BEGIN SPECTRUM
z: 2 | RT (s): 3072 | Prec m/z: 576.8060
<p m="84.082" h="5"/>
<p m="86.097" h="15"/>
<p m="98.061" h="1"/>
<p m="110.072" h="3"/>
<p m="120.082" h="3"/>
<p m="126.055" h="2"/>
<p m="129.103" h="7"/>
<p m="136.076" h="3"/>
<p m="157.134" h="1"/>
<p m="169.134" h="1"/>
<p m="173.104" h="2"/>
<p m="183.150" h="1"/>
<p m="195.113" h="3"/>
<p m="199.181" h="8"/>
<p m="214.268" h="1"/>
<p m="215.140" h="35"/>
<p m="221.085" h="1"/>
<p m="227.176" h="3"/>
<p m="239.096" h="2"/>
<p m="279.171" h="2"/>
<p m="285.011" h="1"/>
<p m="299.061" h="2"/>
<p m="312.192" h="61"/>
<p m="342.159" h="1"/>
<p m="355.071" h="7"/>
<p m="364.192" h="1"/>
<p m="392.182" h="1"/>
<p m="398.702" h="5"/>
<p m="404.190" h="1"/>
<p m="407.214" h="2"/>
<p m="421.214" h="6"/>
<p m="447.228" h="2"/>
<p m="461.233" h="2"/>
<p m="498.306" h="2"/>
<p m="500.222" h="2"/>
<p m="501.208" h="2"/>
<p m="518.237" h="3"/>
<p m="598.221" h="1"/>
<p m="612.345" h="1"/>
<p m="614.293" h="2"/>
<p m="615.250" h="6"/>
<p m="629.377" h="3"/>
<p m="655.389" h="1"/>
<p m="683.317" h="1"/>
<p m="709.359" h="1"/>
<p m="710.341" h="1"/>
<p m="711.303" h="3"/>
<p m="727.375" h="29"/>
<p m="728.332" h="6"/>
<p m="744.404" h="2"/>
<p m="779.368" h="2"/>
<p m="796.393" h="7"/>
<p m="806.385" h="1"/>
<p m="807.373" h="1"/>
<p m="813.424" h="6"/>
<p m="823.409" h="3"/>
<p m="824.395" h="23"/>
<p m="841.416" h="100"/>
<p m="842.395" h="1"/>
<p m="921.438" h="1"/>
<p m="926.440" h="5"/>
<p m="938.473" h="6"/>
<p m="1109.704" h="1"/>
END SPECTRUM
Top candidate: LLDRNDNPPV
Estimated confidence: 0.99
Not ruled out: none in contention
Modified residues: none
Precursor error: +3.4 ppm
Bonds covered: 6 of 9
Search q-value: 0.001
Protein match: Cadherin EGF LAG seven-pass G-type receptor 2 (CELSR2, Q9HCU4)
Residues: 1013-1022
Species: Homo sapiens
Ion assignments:
ion	m/z
y2	215.140
y3	312.192
y8	926.440
b2	227.176
b4	498.306
b5	612.345
b6	727.375
b6++	364.192
b7	841.416
b7++	421.214
b8	938.473
b6-H2O	709.359
b7-H2O	823.409
b7-NH3	824.395
b8-NH3	921.438
a2	199.181
a7	813.424
internal PP	195.113
internal RNDN	500.222
internal DRND	501.208
immonium L/I	86.097

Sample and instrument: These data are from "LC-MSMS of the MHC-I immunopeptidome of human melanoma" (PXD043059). The origin of the sample is Homo sapiens. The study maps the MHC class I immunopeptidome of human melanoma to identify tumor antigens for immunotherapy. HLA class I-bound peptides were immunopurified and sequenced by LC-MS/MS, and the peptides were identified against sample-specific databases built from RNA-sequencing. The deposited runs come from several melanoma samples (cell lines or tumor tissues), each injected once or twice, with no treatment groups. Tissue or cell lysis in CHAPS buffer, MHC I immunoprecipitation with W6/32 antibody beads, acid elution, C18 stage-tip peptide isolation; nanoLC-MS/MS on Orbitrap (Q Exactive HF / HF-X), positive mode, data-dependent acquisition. Data were acquired on peptides that had not been treated with a protease.